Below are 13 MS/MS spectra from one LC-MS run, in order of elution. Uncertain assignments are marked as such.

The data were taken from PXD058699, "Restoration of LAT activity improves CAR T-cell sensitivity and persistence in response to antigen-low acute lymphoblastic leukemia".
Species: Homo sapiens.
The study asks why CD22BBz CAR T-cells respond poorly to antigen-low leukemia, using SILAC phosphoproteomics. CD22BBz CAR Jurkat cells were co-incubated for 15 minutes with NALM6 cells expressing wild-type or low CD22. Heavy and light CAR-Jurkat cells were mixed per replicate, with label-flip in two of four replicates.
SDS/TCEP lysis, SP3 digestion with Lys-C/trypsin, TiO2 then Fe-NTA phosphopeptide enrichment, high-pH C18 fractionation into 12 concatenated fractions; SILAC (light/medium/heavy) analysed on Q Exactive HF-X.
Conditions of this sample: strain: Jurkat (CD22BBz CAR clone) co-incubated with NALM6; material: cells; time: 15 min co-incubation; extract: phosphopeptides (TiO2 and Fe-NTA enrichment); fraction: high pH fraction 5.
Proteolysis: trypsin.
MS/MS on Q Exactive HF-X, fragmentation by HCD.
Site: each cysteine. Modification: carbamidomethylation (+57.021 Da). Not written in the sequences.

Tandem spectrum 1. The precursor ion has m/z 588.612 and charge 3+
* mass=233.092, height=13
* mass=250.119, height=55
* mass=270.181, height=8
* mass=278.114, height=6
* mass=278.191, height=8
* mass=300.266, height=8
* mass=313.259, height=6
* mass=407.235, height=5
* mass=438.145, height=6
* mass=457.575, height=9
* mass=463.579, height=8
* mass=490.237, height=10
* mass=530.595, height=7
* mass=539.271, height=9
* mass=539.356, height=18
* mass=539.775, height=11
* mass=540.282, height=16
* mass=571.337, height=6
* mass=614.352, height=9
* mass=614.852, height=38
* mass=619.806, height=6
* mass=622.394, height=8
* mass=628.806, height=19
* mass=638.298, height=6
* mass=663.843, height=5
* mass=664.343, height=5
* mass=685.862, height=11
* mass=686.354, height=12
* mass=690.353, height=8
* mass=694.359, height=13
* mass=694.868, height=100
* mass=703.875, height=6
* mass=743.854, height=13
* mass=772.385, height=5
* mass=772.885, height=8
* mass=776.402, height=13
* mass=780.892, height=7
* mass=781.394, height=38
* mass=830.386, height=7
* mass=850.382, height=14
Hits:
#1 NYCSLR[Label:13C(6)]DET[Phospho]PER[Label:13C(6)]K[Label:2H(4)] - 65%
Neutral mass: 1762.814 Da
Assigned peaks: 250.119: a2, 270.181: y4^2, 278.114: b2, 313.259: y2, 438.145: b3, 539.356: y4, 571.337: y9-H3PO4^2, 614.852: y10-H3PO4^2, 622.394: y5-H3PO4, 663.843: y10^2, 664.343: y10^2 13C, 694.868: y11-H3PO4^2, 743.854: y11^2, 776.402: y12-H3PO4^2

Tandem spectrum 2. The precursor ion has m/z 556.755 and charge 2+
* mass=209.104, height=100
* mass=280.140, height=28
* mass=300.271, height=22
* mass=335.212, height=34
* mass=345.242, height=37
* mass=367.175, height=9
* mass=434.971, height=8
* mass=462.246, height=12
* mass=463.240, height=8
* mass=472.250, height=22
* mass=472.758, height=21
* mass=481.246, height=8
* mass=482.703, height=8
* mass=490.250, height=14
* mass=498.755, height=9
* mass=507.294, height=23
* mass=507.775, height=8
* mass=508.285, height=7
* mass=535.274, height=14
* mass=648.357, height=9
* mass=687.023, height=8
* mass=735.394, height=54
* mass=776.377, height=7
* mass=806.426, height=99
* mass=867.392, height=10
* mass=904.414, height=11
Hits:
#1 AHASLMS[Phospho]PGR[Label:13C(6)] - 99%
PTMs: phosphorylation on S7 and a heavy SILAC label on R10
Taxon: Homo sapiens
Neutral mass: 1111.495 Da
Assigned peaks: 209.104: b2, 280.140: b3, 335.212: y3, 367.175: b4, 462.246: b5-H2O, 472.250: y9-H3PO4^2, 507.775: parent-H3PO4^2, 535.274: y5-H3PO4, 648.357: y6-H3PO4, 735.394: y7-H3PO4, 806.426: y8-H3PO4, 904.414: y8

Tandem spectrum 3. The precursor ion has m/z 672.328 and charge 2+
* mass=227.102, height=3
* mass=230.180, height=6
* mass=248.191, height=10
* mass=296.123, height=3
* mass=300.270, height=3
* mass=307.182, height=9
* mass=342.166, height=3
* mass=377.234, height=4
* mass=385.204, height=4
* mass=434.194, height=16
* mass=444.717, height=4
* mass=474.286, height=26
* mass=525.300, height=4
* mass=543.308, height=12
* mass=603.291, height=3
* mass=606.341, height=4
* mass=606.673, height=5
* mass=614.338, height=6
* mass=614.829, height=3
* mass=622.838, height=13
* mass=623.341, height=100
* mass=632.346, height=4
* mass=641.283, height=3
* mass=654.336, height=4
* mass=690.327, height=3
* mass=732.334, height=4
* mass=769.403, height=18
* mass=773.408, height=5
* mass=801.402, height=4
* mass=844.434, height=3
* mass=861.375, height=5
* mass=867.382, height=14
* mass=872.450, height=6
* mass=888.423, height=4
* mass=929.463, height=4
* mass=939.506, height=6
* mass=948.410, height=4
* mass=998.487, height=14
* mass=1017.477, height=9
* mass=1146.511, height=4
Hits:
#1 GSR[Label:13C(6)]PGPGWAGS[Phospho]PK[Label:2H(4)] - 80%
Neutral mass: 1342.641 Da
Assigned peaks: 230.180: y2-H2O, 248.191: y2, 307.182: b3, 623.341: parent-H3PO4^2, 801.402: b8, 872.450: b9, 929.463: b10, 939.506: y10-H3PO4, 998.487: b11-H3PO4

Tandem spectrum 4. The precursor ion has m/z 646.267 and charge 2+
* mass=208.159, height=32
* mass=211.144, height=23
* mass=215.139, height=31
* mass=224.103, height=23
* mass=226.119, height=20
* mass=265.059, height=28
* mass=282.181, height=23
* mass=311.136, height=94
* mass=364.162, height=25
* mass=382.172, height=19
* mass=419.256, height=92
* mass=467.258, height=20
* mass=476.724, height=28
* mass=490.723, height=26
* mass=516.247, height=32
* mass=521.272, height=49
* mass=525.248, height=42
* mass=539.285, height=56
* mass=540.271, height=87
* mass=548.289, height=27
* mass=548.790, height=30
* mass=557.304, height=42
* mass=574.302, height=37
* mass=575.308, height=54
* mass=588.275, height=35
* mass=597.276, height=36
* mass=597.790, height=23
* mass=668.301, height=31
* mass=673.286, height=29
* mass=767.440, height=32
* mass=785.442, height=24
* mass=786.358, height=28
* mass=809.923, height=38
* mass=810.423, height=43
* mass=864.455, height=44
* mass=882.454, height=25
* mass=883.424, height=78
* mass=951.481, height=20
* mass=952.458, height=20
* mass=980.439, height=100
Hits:
#1 SGPS[Phospho]PLSS[Phospho]PNGK[Label:2H(4)] - 85%
#2 SGPS[Phospho]PLS[Phospho]SPNGK[Label:2H(4)] - 10%
Too few site-determining ions to place the modification firmly.
PTMs: phosphorylation on S4, phosphorylation on S8 and a SILAC label on K12
Taxon: Homo sapiens
Neutral mass: 1290.519 Da
Assigned peaks (top candidate): 208.159: y2, 211.144: int. PL, 224.103: b3-H2O, 265.059: int. PS[Phospho], 311.136: b4-H3PO4, 419.256: y4, 476.724: y9-H3PO4^2, 521.272: b6-H3PO4, 525.248: y10-H3PO4^2, 575.308: y6-H3PO4, 597.276: parent-H3PO4^2, 673.286: y6, 785.442: y8-H3PO4, 786.358: y7, 883.424: y8, 952.458: y9-H3PO4

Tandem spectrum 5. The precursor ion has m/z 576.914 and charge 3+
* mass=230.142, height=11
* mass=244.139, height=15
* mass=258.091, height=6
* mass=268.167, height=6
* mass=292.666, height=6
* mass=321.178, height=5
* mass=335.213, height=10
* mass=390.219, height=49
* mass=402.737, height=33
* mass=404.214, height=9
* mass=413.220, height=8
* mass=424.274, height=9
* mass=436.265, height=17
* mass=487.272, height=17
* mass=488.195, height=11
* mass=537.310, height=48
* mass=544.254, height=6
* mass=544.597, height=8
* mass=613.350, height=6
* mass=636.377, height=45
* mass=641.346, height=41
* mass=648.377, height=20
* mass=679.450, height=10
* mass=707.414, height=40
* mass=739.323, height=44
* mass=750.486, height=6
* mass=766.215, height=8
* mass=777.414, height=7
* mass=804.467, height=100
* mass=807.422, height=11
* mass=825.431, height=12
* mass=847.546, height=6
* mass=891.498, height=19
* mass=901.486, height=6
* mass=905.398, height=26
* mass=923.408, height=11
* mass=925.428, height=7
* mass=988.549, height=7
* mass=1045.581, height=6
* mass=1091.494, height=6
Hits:
#1 PCSEET[Phospho]PAIS[Phospho]PSK[Label:2H(4)]R[Label:13C(6)] - 35%
#2 PCS[Phospho]EETPAIS[Phospho]PSK[Label:2H(4)]R[Label:13C(6)] - 25%
#3 PCSEET[Phospho]PAISPS[Phospho]K[Label:2H(4)]R[Label:13C(6)] - 10%
#4 PCS[Phospho]EETPAISPS[Phospho]K[Label:2H(4)]R[Label:13C(6)] - 5%
Too few site-determining ions to place the modification firmly.
Neutral mass: 1727.720 Da
Assigned peaks (top candidate): 258.091: b2, 424.274: y8-H3PO4^2, 544.254: parent-H3PO4^3, 679.450: y6-H3PO4, 750.486: y7-H3PO4, 766.215: b6-H2O, 777.414: y6, 847.546: y8-H3PO4

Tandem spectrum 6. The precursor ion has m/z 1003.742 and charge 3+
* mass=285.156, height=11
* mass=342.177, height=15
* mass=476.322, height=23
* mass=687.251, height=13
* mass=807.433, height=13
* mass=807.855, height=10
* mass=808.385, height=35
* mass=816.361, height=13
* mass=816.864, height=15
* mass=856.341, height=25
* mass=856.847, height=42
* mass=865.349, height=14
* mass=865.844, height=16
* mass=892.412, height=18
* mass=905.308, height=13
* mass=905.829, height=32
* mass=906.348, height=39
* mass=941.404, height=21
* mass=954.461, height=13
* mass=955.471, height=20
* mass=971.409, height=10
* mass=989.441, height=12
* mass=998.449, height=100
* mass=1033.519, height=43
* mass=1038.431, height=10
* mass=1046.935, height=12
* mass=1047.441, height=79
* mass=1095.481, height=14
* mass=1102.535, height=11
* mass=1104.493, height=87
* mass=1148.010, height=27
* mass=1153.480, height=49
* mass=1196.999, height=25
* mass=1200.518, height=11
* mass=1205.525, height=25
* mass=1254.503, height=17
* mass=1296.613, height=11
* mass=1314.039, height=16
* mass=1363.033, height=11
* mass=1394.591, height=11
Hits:
#1 GLNGCDSPDPDADDSVGHS[Phospho]PESEDK[Label:2H(4)]YR[Label:13C(6)] - 90%
PTMs: phosphorylation on S19, a SILAC label on K25 and a heavy SILAC label on R27
Taxon: Homo sapiens
Neutral mass: 3008.204 Da
Assigned peaks: 285.156: b3, 342.177: b4, 476.322: y3, 807.433: y6, 892.412: y16-H3PO4^2, 941.404: y16^2, 998.449: y18-H3PO4^2, 1033.519: y8, 1038.431: y18-H2O^2, 1047.441: y18^2, 1102.535: y9-H3PO4, 1104.493: y20-H3PO4^2, 1148.010: y21-H3PO4^2, 1153.480: y20^2, 1196.999: y21^2, 1200.518: y9, 1205.525: y22-H3PO4^2, 1254.503: y22^2, 1296.613: y11-H3PO4, 1314.039: y24-H3PO4^2, 1363.033: y24^2, 1394.591: y11

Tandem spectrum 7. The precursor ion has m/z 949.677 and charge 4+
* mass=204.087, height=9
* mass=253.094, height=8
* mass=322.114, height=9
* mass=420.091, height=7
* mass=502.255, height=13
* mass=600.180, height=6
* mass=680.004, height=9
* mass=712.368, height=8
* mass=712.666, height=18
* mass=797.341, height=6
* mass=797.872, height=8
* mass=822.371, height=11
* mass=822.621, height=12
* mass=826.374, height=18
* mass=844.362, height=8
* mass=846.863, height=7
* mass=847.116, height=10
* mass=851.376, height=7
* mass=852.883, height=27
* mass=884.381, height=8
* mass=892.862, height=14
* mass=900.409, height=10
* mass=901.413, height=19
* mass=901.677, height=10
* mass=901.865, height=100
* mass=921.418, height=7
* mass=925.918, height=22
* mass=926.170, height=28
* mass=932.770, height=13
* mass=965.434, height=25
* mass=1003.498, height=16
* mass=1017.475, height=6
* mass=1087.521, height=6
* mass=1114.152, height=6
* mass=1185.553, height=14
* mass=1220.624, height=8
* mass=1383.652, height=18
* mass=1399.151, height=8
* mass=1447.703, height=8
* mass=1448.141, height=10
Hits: none found
Neutral mass: 3794.679 Da

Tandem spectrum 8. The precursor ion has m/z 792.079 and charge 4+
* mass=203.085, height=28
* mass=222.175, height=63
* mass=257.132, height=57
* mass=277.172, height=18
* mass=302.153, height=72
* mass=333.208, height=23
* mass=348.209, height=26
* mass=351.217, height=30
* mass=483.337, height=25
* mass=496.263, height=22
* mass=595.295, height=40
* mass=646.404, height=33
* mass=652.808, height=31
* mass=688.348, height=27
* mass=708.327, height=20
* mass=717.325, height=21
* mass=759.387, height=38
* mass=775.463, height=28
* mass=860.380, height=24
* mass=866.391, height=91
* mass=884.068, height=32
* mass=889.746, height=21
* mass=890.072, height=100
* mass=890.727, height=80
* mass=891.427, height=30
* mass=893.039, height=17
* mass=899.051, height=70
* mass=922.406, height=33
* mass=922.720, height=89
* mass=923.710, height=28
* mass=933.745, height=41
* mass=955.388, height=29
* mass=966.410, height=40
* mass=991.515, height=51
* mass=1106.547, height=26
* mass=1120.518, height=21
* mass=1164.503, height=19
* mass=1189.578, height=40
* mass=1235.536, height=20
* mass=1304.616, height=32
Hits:
#1 GLMAGGR[Label:13C(6)]PEGQYS[Phospho]EDEDT[Phospho]DTDEYK[Label:2H(4)]EAK[Label:2H(4)] - 75%
#2 GLMAGGR[Label:13C(6)]PEGQY[Phospho]SEDEDT[Phospho]DTDEYK[Label:2H(4)]EAK[Label:2H(4)] - 15%
Too few site-determining ions to place the modification firmly.
Taxon: Homo sapiens
Neutral mass: 3164.287 Da
Assigned peaks (top candidate): 222.175: y2, 277.172: int. GGR[Label:13C(6)], 302.153: b3, 333.208: y3-H2O, 348.209: int. AGGR[Label:13C(6)], 351.217: y3, 483.337: y4, 496.263: y8^2, 595.295: y10-H3PO4^2, 646.404: y5, 652.808: y11-H3PO4^2, 717.325: y12-H3PO4^2, 955.388: y24^3, 991.515: y8, 1106.547: y9, 1189.578: y10-H3PO4, 1304.616: y11-H3PO4

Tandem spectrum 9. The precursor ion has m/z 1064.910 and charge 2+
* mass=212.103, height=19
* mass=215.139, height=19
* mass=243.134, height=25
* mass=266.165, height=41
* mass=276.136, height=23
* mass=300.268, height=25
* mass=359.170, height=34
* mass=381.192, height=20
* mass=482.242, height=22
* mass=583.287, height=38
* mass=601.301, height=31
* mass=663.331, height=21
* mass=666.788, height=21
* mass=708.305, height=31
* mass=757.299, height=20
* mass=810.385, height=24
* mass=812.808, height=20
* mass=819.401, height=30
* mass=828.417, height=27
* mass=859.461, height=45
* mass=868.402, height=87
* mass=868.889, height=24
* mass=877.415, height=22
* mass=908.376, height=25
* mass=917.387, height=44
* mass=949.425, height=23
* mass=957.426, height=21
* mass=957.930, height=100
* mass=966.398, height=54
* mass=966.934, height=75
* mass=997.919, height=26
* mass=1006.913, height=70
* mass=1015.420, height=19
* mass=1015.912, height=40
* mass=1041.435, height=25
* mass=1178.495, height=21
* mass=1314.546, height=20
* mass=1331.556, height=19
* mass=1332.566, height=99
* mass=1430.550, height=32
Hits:
#1 ELFQT[Phospho]PGHT[Phospho]EESMTDDK[Label:2H(4)] - 50%
#2 ELFQT[Phospho]PGHTEES[Phospho]MTDDK[Label:2H(4)] - 50%
Too few site-determining ions to place the modification firmly.
Taxon: Homo sapiens
Neutral mass: 2127.805 Da
Assigned peaks (top candidate): 215.139: a2, 243.134: b2, 266.165: y2, 381.192: y3, 482.242: y4, 601.301: b5-H3PO4, 666.788: y12-H3PO4^2, 757.299: y13-H3PO4^2, 1015.912: parent-H3PO4^2, 1041.435: y9-H3PO4, 1178.495: y10-H3PO4, 1332.566: y12-H3PO4, 1430.550: y12

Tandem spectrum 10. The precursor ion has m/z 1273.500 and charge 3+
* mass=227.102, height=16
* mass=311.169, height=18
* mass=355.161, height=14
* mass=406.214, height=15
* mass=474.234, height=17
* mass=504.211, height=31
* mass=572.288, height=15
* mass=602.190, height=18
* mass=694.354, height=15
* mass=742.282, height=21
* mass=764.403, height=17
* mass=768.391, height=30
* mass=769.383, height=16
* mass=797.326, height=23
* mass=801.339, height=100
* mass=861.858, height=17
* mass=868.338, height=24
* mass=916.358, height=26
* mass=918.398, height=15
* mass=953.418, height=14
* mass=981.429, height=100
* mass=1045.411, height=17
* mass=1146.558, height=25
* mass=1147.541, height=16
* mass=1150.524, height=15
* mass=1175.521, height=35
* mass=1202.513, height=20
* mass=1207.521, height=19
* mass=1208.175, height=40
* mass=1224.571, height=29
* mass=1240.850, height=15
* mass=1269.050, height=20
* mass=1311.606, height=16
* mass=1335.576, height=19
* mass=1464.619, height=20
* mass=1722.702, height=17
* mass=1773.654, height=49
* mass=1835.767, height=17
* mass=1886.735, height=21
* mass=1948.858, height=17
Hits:
#1 GSAPHSESDLPEQEEEILGS[Phospho]DDDEQEDPNDYCK[Label:2H(4)] - 75%
#2 GSAPHSESDLPEQEEEILGSDDDEQEDPNDY[Phospho]CK[Label:2H(4)] - 15%
Too few site-determining ions to place the modification firmly.
Taxon: Homo sapiens
Neutral mass: 3817.478 Da
Assigned peaks (top candidate): 311.169: y2, 355.161: int. PEQ, 474.234: y3, 742.282: int. PEQEEE, 797.326: b15^2, 861.858: b16^2, 868.338: b9, 918.398: b17^2, 981.429: b10, 1207.521: b12, 1240.850: parent-H3PO4^3, 1335.576: b13, 1464.619: b14, 1722.702: b16, 1835.767: b17, 1948.858: b18

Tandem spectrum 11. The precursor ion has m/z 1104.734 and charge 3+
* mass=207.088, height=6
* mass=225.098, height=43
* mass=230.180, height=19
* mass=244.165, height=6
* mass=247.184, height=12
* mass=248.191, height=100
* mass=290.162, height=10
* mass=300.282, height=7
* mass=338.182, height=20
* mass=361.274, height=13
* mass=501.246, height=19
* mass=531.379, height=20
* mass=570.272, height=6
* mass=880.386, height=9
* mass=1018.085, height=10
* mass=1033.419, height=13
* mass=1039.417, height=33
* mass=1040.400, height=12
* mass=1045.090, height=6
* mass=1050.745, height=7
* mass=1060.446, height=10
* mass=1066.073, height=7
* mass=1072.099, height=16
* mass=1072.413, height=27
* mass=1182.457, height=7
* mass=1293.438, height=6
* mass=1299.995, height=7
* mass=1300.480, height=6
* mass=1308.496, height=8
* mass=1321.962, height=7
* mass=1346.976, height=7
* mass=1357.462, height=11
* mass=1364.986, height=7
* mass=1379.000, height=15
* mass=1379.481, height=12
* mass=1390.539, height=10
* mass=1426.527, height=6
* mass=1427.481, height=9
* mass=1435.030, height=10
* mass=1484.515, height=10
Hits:
#1 HSIYS[Phospho]S[Phospho]DEDDEDFEM[Oxidation]CDHDYDGLLPK[Label:2H(4)] - 85%
PTMs: phosphorylation on S5, phosphorylation on S6, oxidation on M15 and a SILAC label on K26
Taxon: Homo sapiens
Neutral mass: 3311.180 Da
Assigned peaks: 207.088: b2-H2O, 225.098: b2, 230.180: y2-H2O, 248.191: y2, 338.182: b3, 361.274: y3, 501.246: b4, 531.379: y5, 570.272: b5-H3PO4, 880.386: y14^2, 1427.481: b23-H3PO4^2

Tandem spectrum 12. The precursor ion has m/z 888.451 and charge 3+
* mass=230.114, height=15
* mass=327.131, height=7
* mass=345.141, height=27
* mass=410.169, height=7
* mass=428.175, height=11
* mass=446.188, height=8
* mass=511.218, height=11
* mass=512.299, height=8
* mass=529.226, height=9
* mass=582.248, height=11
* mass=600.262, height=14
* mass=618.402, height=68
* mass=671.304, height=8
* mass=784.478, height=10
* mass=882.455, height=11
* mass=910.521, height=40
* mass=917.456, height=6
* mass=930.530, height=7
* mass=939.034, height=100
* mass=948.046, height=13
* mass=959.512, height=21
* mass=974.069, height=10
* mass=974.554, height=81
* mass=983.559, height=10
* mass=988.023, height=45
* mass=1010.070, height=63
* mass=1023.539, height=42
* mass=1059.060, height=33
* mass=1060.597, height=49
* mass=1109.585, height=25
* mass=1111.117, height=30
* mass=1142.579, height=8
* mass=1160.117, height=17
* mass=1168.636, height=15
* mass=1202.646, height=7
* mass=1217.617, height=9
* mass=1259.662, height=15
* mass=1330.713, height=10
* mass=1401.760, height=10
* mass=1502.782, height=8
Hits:
#1 TGADTTAAGPLFQQR[Label:13C(6)]PYPS[Phospho]PGAVLR[Label:13C(6)] - 90%
PTMs: a heavy SILAC label on R15, phosphorylation on S19 and a heavy SILAC label on R25
Taxon: Homo sapiens
Neutral mass: 2662.331 Da
Assigned peaks: 230.114: b3, 327.131: b4-H2O, 345.141: b4, 428.175: b5-H2O, 446.188: b5, 529.226: b6-H2O, 600.262: b7-H2O, 618.402: y6, 671.304: b8-H2O, 784.478: y8-H3PO4, 882.455: y8, 910.521: y16-H3PO4^2, 939.034: y17-H3PO4^2, 959.512: y16^2, 974.554: y18-H3PO4^2, 988.023: y17^2, 1010.070: y19-H3PO4^2, 1023.539: y18^2, 1059.060: y19^2, 1060.597: y20-H3PO4^2, 1109.585: y20^2, 1111.117: y21-H3PO4^2, 1142.579: y10, 1160.117: y21^2, 1168.636: y22-H3PO4^2, 1217.617: y22^2

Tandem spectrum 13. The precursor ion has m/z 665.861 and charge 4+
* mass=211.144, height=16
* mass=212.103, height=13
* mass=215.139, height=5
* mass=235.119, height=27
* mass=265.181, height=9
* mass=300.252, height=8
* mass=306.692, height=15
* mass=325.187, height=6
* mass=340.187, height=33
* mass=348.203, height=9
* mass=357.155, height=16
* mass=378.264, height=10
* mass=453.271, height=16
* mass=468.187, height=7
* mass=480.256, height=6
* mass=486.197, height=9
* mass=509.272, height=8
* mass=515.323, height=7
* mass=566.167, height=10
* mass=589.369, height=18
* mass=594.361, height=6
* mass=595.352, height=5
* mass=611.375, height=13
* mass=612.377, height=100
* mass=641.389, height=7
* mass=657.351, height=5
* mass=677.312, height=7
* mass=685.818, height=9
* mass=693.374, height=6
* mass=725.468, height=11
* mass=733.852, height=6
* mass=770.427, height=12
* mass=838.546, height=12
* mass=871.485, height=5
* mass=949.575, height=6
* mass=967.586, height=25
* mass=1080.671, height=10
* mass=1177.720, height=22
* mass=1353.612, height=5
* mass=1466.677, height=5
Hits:
#1 QGSFTIEK[Label:2H(4)]PS[Phospho]PNIPIELIPHINK[Label:2H(4)] - 75%
#2 QGS[Phospho]FTIEK[Label:2H(4)]PSPNIPIELIPHINK[Label:2H(4)] - 5%
#3 QGSFT[Phospho]IEK[Label:2H(4)]PSPNIPIELIPHINK[Label:2H(4)] - 5%
Too few site-determining ions to place the modification firmly.
Taxon: Homo sapiens
Neutral mass: 2659.415 Da
Assigned peaks (top candidate): 211.144: int. IP, 212.103: int. PN, 215.139: int. TI, 235.119: int. PH, 265.181: y2, 306.692: y5^2, 325.187: int. PNI, 340.187: int. PIE, 348.203: int. IPH, 378.264: y3, 453.271: int. IPIE, 515.323: y4, 589.369: y10^2, 595.352: y5-NH3, 612.377: y5, 685.818: b12^2, 693.374: b13-H3PO4^2, 733.852: b13-NH3^2, 838.546: y7, 949.575: y8-H2O, 967.586: y8, 1080.671: y9, 1177.720: y10, 1353.612: b12-NH3, 1466.677: b13-NH3